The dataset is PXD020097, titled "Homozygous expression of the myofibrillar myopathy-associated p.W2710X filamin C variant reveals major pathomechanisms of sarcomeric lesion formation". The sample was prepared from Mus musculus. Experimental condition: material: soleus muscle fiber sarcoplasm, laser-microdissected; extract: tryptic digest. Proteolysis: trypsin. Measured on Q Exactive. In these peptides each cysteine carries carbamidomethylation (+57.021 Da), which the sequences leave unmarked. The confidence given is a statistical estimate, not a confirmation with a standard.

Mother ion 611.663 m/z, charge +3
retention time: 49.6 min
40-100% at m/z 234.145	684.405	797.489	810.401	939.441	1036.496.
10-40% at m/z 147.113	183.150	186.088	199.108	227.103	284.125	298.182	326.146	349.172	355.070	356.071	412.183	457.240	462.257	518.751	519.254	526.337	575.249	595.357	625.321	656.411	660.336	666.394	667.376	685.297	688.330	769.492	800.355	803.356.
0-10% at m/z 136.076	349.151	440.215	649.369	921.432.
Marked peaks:
y1+ +K	147.113
y2+ +S	234.145
y3+ +D	349.172
y4+ +I	462.257
y5+ +Y	625.321
y7+ +GQ	810.401
y8+ +E	939.441
y9+ +P	1036.496
y9++	518.751
b5+	526.337
b7+ +SA	684.405
b8+ +I	797.489
y8-H2O+	921.432
b6-H2O+	595.357
b6-H2O++	298.182
b7-H2O+	666.394
b7-NH3+	667.376
a7+	656.411
a8+	769.492
internal-NA	186.088
internal-PE-CO	199.108
internal-PE	227.103
internal-PEG	284.125
internal-GQY	349.151
internal-PEGQ	412.183
internal-PEGQY	575.249
internal-PEGQYI	688.330
immonium Y	136.076
y9++ M+1	519.254
Candidate peptides:
- KVLNASAIPEGQYIDSK [near certain]
Mods: none
Cleavages seen: 10 of 16
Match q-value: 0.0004
Protein match: Myosin-2 (Myh2, G3UW82)
Residues: 730-746
Protein's organism: Mus musculus
Order taken from the database: K1-A5, S6-A7, G11-Q12